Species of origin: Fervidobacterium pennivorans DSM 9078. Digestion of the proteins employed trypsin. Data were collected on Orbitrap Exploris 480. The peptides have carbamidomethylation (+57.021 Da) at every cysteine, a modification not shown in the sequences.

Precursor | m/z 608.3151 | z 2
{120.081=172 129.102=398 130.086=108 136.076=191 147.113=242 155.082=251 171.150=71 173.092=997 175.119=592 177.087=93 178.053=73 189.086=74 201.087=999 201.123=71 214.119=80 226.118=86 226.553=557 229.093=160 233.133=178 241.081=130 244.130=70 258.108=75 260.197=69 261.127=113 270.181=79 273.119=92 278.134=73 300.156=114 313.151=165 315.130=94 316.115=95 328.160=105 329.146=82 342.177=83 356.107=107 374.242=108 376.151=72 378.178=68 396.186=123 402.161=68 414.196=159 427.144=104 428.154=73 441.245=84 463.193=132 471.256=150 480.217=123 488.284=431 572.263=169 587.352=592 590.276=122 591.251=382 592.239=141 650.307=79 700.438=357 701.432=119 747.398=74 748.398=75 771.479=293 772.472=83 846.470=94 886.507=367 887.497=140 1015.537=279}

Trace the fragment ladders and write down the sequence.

The neutral mass of the precursor (m/z 608.3151, 2+) is 1214.616 Da.

y series, read from the C-terminus, beginning at water plus a proton (19.018):
y1 147.113: +128.095 = K
y2 260.197: +113.084 = L/I
y3 374.242: +114.045 = N
y4 488.284: +114.042 = N
y5 587.352: +99.068 = V
y6 700.438: +113.086 = L/I
y7 771.479: +71.041 = A
y8 886.507: +115.028 = D
y9 1015.537: +129.030 = E
Interval from the last y ion to the full peptide (MH+): 200.09 = maybe A + E; order not shown

So far the sequence reads <gap 200.09>EDALVNNLK, with masses in place of the unread parts. Each L may be isoleucine.

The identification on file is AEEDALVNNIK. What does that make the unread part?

AE accounts for the 200.09 gap (calc. 200.080).
Peptide mass: 1214.614 Da (calculated).

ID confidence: 99%
Assignments: 201.087 b2+; 173.092 a2+; 587.352 y5+; 488.284 y4+; 129.102 y1-H2O+; 886.507 y8+; 700.438 y6+; 771.479 y7+; 1015.537 y9+; 147.113 y1+; 229.093 internal NN; 471.256 y4-NH3+; 300.156 internal DAL; 130.086 y1-NH3+; 374.242 y3+; 328.160 internal VNN; 427.144 b4-H2O+; 316.115 internal EDA; 441.245 internal LVNN; 342.177 internal NNI; 214.119 internal VN; 260.197 y2+